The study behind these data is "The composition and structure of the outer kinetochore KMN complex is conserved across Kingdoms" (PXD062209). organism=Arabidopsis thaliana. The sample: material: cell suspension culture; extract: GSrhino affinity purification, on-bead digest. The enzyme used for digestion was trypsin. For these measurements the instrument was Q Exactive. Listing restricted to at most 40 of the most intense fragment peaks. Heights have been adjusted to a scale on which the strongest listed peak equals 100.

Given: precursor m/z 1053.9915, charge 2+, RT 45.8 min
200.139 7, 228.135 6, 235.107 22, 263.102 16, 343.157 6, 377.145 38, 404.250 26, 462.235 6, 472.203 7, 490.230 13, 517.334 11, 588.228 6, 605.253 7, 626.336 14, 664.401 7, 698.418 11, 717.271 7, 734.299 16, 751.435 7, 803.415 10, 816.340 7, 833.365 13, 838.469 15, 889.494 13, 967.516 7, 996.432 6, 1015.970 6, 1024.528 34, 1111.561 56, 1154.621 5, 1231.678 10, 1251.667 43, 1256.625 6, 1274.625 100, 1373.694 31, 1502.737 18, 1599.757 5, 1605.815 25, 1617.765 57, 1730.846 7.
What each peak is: int NI-CO (200.14); int NI (228.14); a2 (235.11); b2 (263.10); b3 (377.15); y4 (404.25); a4 (462.24); int NIDE (472.20); b4 (490.23); y5 (517.33); b5-NH3 (588.23); b5 (605.25); y6 (664.40); b6-NH3 (717.27); b6 (734.30); y7 (751.44); b7-NH3 (816.34); b7 (833.37); y8 (838.47); y9 (967.52); b8 (996.43); y10 (1024.53); y11 (1111.56); y12-H2O (1256.63); y12 (1274.63); y13 (1373.69); y14 (1502.74); y15-H2O (1599.76); y15 (1617.77); y16 (1730.85)
Candidates: {"DFNIDEVYSGESSFIGSLK": "90%"}
Modified residues: none
Explained intensity: 80%
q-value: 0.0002
Precursor neutral mass: 2105.968 Da
Order taken from the database: D1-F2, G16-K19